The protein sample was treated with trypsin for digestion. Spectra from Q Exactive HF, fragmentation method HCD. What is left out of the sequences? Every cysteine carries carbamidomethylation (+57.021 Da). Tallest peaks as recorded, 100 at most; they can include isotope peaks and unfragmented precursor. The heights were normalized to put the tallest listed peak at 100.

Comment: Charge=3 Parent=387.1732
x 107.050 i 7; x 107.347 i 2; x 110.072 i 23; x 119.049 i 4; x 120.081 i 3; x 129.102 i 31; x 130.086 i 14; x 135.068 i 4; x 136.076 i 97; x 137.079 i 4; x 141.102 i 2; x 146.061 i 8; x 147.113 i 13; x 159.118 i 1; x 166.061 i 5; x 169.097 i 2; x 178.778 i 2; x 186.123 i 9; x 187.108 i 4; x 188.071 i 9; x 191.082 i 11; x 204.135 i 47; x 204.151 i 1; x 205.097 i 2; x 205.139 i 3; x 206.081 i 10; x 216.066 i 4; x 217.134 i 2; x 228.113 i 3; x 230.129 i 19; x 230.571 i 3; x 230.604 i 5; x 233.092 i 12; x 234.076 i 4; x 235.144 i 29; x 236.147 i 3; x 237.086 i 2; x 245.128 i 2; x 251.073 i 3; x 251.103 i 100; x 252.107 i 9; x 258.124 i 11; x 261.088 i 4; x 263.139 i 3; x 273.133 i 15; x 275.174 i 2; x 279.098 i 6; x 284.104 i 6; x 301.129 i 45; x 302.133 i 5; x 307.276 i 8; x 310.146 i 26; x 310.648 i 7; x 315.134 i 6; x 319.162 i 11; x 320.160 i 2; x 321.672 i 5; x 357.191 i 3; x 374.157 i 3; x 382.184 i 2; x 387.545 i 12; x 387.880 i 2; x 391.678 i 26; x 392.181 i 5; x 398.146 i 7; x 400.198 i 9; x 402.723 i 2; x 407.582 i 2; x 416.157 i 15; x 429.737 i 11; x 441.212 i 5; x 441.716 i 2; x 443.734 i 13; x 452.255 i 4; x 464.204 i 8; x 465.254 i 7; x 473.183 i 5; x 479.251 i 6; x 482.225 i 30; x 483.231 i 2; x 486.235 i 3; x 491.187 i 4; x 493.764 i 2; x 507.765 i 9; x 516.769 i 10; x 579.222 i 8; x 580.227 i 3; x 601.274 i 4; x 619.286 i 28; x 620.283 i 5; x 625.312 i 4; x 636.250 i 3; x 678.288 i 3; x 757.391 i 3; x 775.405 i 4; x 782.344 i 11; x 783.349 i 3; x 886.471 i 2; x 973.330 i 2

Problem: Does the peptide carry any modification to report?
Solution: Yes. Present: deamidation on N7.

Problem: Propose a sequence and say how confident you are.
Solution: DYVYHYN[+0.9840]GK, very strong, 99%

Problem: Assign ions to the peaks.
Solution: 110.072 = immonium H, 129.102 = y(1)-H2O+, 130.086 = y(1)-NH3+, 136.076 = immonium Y, 137.079 = immonium Y isotope, 147.113 = y(1)+, 186.123 = y(2)-H2O+, 187.108 = y(2)-NH3+, 204.135 = y(2)+, 205.139 = y(2)+ isotope, 235.144 = internal-YV-CO, 236.147 = internal-YV-CO isotope, 251.103 = a(2)+, 252.107 = a(2)+ isotope, 261.088 = b(2)-H2O+, 263.139 = internal-YV, 273.133 = internal-YH-CO, 279.098 = b(2)+, 301.129 = internal-YH, 302.133 = internal-YH isotope, 310.146 = y(5)++, 310.648 = y(5)++ isotope, 319.162 = y(3)+, 391.678 = y(6)++, 392.181 = y(6)++ isotope, 400.198 = internal-VYH, 416.157 = internal-HYN[+0.9840], 441.212 = y(7)++, 441.716 = y(7)++ isotope, 482.225 = y(4)+, 483.231 = y(4)+ isotope, 579.222 = internal-YHYN[+0.9840], 580.227 = internal-YHYN[+0.9840] isotope, 619.286 = y(5)+, 678.288 = b(5)+, 782.344 = y(6)+, 783.349 = y(6)+ isotope

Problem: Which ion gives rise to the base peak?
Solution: That's a(2)+ at m/z 251.103, in other words the first 2 residues (DY), charge 1+, minus CO.

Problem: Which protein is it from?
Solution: Putative vitellogenin (A0A6B0VFW3), residues 23 to 31; it is shared, with other genes numbering 7.

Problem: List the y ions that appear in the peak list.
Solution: y1, y2, y3, y4, y5, y6 and y7.

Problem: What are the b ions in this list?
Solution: b2 and b5.